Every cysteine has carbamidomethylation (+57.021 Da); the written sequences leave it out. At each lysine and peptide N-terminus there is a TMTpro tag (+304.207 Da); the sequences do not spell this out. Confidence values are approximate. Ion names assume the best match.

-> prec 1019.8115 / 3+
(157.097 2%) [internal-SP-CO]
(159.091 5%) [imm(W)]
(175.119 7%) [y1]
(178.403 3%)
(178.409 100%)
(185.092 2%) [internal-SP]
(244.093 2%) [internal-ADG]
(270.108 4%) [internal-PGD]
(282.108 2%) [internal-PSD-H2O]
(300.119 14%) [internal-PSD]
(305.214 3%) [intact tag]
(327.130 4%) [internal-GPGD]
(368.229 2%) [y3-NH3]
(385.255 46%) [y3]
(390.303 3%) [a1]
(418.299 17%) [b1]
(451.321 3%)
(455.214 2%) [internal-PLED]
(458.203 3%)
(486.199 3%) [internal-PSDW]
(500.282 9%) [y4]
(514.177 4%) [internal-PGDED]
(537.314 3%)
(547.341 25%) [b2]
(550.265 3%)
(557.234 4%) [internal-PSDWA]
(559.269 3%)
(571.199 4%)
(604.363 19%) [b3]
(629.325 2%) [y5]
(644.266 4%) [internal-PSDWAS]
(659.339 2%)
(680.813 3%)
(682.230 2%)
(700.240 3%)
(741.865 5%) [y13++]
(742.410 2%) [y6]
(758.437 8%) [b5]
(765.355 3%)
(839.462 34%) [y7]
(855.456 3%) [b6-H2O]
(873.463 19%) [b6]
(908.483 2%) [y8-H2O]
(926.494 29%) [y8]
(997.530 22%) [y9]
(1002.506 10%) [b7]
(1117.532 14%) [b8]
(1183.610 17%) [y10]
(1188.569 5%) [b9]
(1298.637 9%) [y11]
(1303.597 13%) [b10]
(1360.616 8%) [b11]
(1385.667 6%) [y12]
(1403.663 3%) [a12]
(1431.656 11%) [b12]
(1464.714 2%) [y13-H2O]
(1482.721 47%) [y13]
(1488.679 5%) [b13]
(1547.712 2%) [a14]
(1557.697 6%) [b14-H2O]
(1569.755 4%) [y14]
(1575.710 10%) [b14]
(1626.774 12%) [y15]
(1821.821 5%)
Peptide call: LEGPGDEDADGAGSPSDWASPLEDPLR
P(correct): 0.99
Calculated mass: 3056.4172 Da
Precursor error: -1.5 ppm
Matched intensity: 78%
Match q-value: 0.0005
Protein: TBC1 domain family member 12 (TBC1D12, O60347)
Location: 174-200

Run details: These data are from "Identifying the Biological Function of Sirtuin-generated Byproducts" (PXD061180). The sample analysed here came from Homo sapiens. Sample conditions: strain: HCT116; material: cell lysate; extract: soluble fraction after 48-58 °C heat gradient; multiplexed treatments: water control, O-acetyl-ADP-ribose, ADP-ribose, nicotinamide, NAD, AMP (1 mM each). Peptides were generated by digestion with trypsin. Fragmentation was carried out by HCD, with Orbitrap Fusion Lumos as the instrument.